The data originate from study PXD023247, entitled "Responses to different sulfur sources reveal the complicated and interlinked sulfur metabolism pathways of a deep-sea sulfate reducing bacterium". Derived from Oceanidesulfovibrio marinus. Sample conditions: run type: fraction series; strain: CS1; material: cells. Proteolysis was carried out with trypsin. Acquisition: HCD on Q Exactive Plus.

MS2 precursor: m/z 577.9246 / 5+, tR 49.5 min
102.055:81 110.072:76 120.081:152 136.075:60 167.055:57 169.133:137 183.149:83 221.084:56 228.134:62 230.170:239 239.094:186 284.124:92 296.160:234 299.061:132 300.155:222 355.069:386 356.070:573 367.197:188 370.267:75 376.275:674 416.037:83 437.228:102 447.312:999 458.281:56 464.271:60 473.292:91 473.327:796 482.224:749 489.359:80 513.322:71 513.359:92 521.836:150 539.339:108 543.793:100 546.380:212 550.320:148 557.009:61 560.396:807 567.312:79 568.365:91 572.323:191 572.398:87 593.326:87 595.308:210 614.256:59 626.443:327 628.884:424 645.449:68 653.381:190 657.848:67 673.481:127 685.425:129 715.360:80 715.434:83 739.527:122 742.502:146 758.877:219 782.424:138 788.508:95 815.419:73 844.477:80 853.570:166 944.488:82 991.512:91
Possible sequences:
- (tmt)-VENLK(tmt)DVLSDEVDFDHVPK(tmt) [99%]
Precursor error: +2.6 ppm | Backbone bonds with an ion: 12 of 18 | Species: Oceanidesulfovibrio marinus | Order not fixed by the main ion series: V1-E2, L4-K5, D6-V7, D13-H16
Assigned peaks: y1 = 376.275 | y2 = 473.327 | y3 = 572.398 | y7^2 = 543.793 | y8^2 = 593.326 | y9^2 = 657.848 | y10^2 = 715.360 | y11^2 = 758.877 | y12^2 = 815.419 | b2 = 458.281 | b3 = 572.323 | b5^2 = 521.836 | b7^2 = 628.884 | b8^2 = 685.425 | b5-NH3^2 = 513.322 | immonium E = 102.055 | immonium H = 110.072 | immonium F = 120.081 | whole tag = 230.170